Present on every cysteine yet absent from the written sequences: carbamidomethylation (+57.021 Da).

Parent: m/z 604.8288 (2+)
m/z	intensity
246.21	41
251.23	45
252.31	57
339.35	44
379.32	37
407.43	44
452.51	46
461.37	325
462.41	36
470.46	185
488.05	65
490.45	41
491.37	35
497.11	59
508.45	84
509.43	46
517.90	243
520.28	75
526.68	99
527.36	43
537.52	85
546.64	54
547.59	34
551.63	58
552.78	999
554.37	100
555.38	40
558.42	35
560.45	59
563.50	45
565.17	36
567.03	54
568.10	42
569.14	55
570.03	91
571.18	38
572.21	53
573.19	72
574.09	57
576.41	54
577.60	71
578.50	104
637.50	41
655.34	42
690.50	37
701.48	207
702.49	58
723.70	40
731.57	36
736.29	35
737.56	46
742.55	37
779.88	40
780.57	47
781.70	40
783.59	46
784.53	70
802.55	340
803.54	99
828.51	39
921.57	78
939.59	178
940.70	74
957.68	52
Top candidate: GVLHTFSQSPK[+8.0142]
How sure: almost certain
Modifications: a heavy SILAC label on K11
Calculated mass: 1207.6441 Da
Bonds covered: 8 of 10
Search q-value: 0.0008
From protein: Transcriptional repressor p66 alpha (Gatad2a, Q8CHY6)
Stretches of unproven order: G1-V2, P10-K11
Fragment assignments: y3 (339.35), a4 (379.32), b4 (407.43), y8-18^2 (461.37), y8^2 (470.46), b5-18 (490.45), b5 (508.45), y9-18^2 (517.90), y9^2 (526.68), y5 (554.37), y5 13C (555.38), b6-18 (637.50), y6 (701.48), y6 13C (702.49), b7 (742.55), y7-18 (784.53), y7 (802.55), y7 13C (803.54), y8-18 (921.57), y8 (939.59), y8 13C (940.70), b9 (957.68)

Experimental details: The sample originates from Mus musculus. The sample: material: embryonic stem cells; silac mix: empty vector IP (light) vs Tet1 FLAG IP (heavy). The peptides result from digestion with trypsin. Recorded with CID fragmentation (instrument: LTQ Orbitrap Velos). Fragment m/z values are accurate only to about 0.5.